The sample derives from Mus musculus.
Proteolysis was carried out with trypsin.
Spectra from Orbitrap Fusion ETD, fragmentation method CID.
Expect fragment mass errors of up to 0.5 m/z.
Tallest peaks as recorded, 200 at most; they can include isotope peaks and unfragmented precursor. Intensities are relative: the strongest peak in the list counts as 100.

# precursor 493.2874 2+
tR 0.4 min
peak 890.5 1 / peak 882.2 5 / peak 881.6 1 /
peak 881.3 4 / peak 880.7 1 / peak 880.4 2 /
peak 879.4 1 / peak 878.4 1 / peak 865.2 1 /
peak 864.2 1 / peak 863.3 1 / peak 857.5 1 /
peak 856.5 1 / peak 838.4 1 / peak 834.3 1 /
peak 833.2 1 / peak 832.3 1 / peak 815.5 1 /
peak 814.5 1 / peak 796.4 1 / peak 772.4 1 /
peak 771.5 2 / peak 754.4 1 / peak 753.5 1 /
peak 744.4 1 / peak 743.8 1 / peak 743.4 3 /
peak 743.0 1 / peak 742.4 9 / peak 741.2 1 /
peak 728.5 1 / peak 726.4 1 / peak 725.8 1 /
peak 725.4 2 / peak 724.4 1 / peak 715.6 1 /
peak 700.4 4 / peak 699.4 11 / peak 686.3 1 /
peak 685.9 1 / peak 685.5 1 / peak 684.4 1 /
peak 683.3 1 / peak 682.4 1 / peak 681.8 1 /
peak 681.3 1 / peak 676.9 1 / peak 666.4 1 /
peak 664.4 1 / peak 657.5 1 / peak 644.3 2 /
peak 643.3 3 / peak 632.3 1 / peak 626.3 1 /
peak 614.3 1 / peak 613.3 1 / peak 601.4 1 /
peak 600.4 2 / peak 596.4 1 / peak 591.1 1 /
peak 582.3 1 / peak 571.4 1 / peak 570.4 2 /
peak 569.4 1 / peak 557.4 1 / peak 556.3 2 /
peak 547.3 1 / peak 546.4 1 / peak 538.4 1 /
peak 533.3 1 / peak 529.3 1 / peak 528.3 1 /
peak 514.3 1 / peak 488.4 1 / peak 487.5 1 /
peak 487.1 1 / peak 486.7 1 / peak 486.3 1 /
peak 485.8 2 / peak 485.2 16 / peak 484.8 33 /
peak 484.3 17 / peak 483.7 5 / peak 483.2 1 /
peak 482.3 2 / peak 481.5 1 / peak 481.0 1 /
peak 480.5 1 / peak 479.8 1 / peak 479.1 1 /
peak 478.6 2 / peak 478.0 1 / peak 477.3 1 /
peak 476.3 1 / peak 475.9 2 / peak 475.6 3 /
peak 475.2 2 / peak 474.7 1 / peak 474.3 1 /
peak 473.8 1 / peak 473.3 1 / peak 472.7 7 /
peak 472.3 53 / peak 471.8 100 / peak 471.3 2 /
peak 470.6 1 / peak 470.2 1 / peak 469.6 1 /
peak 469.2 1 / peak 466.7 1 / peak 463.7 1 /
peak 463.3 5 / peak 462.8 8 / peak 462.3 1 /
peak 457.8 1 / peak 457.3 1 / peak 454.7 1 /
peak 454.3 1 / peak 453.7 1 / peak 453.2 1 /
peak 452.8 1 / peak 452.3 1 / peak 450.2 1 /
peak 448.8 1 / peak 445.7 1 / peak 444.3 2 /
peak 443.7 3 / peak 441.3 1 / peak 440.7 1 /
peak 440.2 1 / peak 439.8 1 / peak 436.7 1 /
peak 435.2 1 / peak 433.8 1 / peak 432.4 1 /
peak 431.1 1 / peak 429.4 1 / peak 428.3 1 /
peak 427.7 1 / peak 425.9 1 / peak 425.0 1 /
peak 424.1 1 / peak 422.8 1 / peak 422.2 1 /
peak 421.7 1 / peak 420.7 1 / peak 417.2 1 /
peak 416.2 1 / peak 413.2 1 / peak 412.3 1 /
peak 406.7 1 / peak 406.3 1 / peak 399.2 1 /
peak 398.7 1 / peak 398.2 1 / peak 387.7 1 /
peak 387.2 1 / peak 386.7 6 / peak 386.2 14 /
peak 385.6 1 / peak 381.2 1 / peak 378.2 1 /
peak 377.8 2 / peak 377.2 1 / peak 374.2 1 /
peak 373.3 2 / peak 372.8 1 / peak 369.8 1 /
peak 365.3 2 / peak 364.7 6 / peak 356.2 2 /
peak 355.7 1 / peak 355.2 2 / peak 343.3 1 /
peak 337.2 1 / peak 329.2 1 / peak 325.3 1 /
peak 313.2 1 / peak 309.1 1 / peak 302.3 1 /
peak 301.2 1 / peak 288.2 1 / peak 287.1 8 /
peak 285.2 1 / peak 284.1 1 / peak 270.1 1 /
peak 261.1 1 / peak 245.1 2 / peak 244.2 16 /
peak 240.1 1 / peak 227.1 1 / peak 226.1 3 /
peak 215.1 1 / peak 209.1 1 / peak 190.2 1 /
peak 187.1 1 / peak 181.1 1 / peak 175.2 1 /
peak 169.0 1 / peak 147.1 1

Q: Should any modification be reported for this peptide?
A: Negative.

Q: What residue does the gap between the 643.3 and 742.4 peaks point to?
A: For a gap of 99.1, the match is valine (V), with residue mass 99.1.

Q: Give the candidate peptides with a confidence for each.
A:
#1 QEKKEVPK	confident

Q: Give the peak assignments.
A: y2-H2O at 226.1 | y2 at 244.2 | y6²⁺ at 364.7 | b3 at 386.2 | y4 at 472.3 | p-H2O²⁺ at 484.8 | b5 at 643.3 | b6-NH3 at 725.4 | b6 at 742.4

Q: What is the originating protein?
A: Proteasome activator complex subunit 2 (Psme2, P97372), residues 83 to 90.

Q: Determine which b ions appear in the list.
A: b3, b5 and b6.